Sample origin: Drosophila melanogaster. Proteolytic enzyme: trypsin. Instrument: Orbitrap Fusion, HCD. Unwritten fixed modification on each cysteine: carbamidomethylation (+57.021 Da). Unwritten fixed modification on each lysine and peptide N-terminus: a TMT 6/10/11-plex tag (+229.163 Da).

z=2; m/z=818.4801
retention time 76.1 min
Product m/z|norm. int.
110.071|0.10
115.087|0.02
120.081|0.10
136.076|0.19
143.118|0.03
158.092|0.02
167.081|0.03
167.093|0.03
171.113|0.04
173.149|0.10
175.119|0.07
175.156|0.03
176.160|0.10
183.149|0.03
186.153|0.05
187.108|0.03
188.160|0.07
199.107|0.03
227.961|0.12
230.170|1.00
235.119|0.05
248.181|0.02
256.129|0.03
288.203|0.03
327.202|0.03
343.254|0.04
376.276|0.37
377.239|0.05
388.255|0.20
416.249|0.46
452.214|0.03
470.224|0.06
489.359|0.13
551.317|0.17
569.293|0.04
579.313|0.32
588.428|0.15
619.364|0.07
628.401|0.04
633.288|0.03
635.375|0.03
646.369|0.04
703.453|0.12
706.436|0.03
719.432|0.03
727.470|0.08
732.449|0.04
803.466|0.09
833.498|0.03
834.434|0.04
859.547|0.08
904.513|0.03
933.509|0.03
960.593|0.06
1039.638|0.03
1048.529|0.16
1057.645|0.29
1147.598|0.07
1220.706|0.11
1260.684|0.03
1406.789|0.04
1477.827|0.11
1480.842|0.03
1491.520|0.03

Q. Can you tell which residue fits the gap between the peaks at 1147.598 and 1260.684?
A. Taking the difference yields 113.086, in agreement with leucine or isoleucine (L/I), residue mass 113.084.

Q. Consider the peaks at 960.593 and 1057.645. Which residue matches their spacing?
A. Subtraction gives 97.052, which matches the residue mass of proline (P) (97.053).

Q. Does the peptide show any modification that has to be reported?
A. Negative.

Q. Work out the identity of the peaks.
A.
376.276 → y1 +K
489.359 → y2 +I
588.428 → y3 +V
703.453 → y4 +D
859.547 → y6 +GV
960.593 → y7 +T
1057.645 → y8 +P
1220.706 → y9 +Y
416.249 → b1 +W
579.313 → b2 +Y
834.434 → b5 +PTG
933.509 → b6 +V
1048.529 → b7 +D
1147.598 → b8 +V
1260.684 → b9 +I
1039.638 → y8-H2O
388.255 → a1
551.317 → a2
171.113 → internal PT-CO
199.107 → internal PT
256.129 → internal PTG
470.224 → internal PTGVD
569.293 → internal PTGVDV
136.076 → Imm-Y
230.170 → cleaved tag

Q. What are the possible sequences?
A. {"WYPTGVDVIK": "99%"}

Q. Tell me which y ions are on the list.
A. y1, y2, y3, y4, y6, y7, y8 and y9.